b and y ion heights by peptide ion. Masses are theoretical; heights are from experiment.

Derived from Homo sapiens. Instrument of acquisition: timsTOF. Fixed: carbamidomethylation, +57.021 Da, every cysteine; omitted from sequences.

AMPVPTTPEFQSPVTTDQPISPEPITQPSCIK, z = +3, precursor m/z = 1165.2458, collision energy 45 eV
<pre>
• 399.21 (int. 64) = b4
• 507.26 (int. 43) = y4
• 604.31 (int. 60) = y5
• 635.33 (int. 54) = y11^2+
• 678.85 (int. 41) = y12^2+
• 698.35 (int. 26) = b7
• 783.91 (int. 69) = y14^2+
• 833.42 (int. 33) = y7
• 847.94 (int. 59) = y15^2+
• 1043.56 (int. 100) = y9
• 1071.52 (int. 41) = b10
• 1104.56 (int. 89) = y20^2+
• 1148.08 (int. 49) = y21^2+
• 1269.65 (int. 35) = y11
• 1356.68 (int. 58) = y12
• 1482.73 (int. 7) = b14
• 1548.27 (int. 38) = y28^2+
• 1583.78 (int. 9) = b15
</pre>

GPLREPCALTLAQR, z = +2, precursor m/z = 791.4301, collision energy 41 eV
<pre>
• 553.31 (int. 21) = b5
• 588.35 (int. 38) = y5
• 772.47 (int. 65) = y7
• 881.43 (int. 30) = b8
• 994.51 (int. 53) = b9
• 1029.55 (int. 38) = y9
• 1095.56 (int. 38) = b10
• 1158.59 (int. 29) = y10
• 1208.65 (int. 100) = b11
• 1407.74 (int. 55) = b13
</pre>

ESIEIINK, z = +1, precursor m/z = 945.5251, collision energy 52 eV
<pre>
• 330.17 (int. 67) = b3
• 374.24 (int. 100) = y3
• 459.21 (int. 65) = b4
• 487.32 (int. 54) = y4
• 572.29 (int. 70) = b5
• 616.37 (int. 19) = y5
• 685.38 (int. 19) = b6
• 729.45 (int. 17) = y6
• 799.42 (int. 31) = b7
• 816.48 (int. 23) = y7
</pre>

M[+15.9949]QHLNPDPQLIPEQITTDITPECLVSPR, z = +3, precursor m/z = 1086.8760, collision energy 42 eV
<pre>
• 458.27 (int. 42) = y4
• 529.77 (int. 72) = y9^2+
• 595.78 (int. 90) = b10^2+
• 640.29 (int. 61) = b5
• 652.33 (int. 56) = b11^2+
• 852.37 (int. 47) = b7
• 885.95 (int. 26) = b15^2+
• 936.47 (int. 18) = b16^2+
• 957.48 (int. 65) = y8
• 978.49 (int. 64) = y17^2+
• 986.99 (int. 100) = b17^2+
• 1044.51 (int. 50) = b18^2+
• 1058.53 (int. 39) = y9
• 1101.05 (int. 34) = b19^2+
• 1303.65 (int. 46) = b11
• 1601.82 (int. 34) = y14
</pre>

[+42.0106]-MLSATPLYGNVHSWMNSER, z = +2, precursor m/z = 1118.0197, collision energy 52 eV
<pre>
• 287.14 (int. 100) = b2
• 374.17 (int. 40) = b3
• 391.19 (int. 41) = y3
• 445.21 (int. 28) = b4
• 505.24 (int. 55) = y4
• 546.26 (int. 86) = b5
• 636.28 (int. 36) = y5
• 756.40 (int. 16) = b7
• 822.36 (int. 84) = y6
• 909.39 (int. 21) = y7
• 1046.45 (int. 49) = y8
• 1145.52 (int. 25) = y9
• 1259.56 (int. 9) = y10
• 1316.58 (int. 47) = y11
• 1479.64 (int. 29) = y12
</pre>

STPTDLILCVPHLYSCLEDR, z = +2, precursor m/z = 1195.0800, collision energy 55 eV
<pre>
• 532.27 (int. 63) = y4
• 728.38 (int. 10) = b7
• 779.34 (int. 100) = y6
• 841.47 (int. 34) = b8
• 942.40 (int. 89) = y7
• 1001.50 (int. 54) = b9
• 1100.57 (int. 10) = b10
• 1197.62 (int. 62) = b11
• 1289.59 (int. 53) = y10
• 1388.66 (int. 53) = y11
</pre>

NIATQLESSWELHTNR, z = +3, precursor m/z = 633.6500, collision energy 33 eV
<pre>
• 228.13 (int. 51) = b2
• 299.17 (int. 75) = b3
• 390.21 (int. 28) = y3
• 527.27 (int. 55) = y4
• 528.28 (int. 40) = b5
• 565.27 (int. 53) = y9^2+
• 640.35 (int. 70) = y5
• 641.36 (int. 59) = b6
• 686.34 (int. 91) = y11^2+
• 750.37 (int. 100) = y12^2+
• 769.40 (int. 65) = y6
• 770.40 (int. 32) = b7
• 800.89 (int. 37) = y13^2+
• 836.41 (int. 35) = y14^2+
• 892.95 (int. 46) = y15^2+
• 955.47 (int. 19) = y7
• 1042.51 (int. 15) = y8
• 1129.54 (int. 24) = y9
• 1130.55 (int. 15) = b10
• 1258.58 (int. 33) = y10
• 1259.59 (int. 24) = b11
</pre>

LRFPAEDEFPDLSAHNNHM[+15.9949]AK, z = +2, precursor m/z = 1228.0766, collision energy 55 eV
<pre>
• 616.29 (int. 74) = y5
• 730.33 (int. 99) = y6
• 829.42 (int. 55) = b7
• 958.46 (int. 26) = b8
• 1105.53 (int. 26) = b9
• 1202.58 (int. 100) = b10
</pre>

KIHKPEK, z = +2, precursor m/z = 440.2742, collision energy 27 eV
<pre>
• 242.19 (int. 4) = b2
• 276.16 (int. 23) = y2
• 373.21 (int. 62) = y3
• 379.25 (int. 29) = b3
• 501.30 (int. 38) = y4
• 507.34 (int. 59) = b4
• 638.36 (int. 100) = y5
• 733.44 (int. 15) = b6
• 751.45 (int. 39) = y6
</pre>

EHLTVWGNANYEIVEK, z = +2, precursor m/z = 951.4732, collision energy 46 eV
<pre>
• 267.11 (int. 82) = b2
• 375.22 (int. 84) = y3
• 380.19 (int. 90) = b3
• 481.24 (int. 61) = b4
• 488.31 (int. 84) = y4
• 580.31 (int. 100) = b5
• 766.39 (int. 12) = b6
• 1008.49 (int. 57) = b9
• 1136.56 (int. 57) = y10
• 1322.64 (int. 32) = y11
</pre>

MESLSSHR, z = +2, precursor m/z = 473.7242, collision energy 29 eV
<pre>
• 261.09 (int. 100) = b2
• 312.18 (int. 45) = y2
• 348.12 (int. 35) = b3
• 399.21 (int. 34) = y3
• 486.24 (int. 70) = y4
• 599.33 (int. 68) = y5
• 686.36 (int. 83) = y6
• 815.40 (int. 36) = y7
</pre>

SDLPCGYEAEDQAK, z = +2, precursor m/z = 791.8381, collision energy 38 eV
<pre>
• 461.24 (int. 80) = y4
• 590.28 (int. 44) = y5
• 790.36 (int. 15) = y7
• 793.32 (int. 100) = b7
• 1010.44 (int. 69) = y9
</pre>

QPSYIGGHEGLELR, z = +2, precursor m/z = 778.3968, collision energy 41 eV
<pre>
• 288.20 (int. 100) = y2
• 530.33 (int. 44) = y4
• 587.35 (int. 41) = y5
• 589.30 (int. 54) = b5
• 716.39 (int. 7) = y6
• 840.40 (int. 21) = b8
• 853.45 (int. 30) = y7
• 910.47 (int. 14) = y8
• 967.50 (int. 51) = y9
• 1080.58 (int. 8) = y10
• 1243.64 (int. 32) = y11
</pre>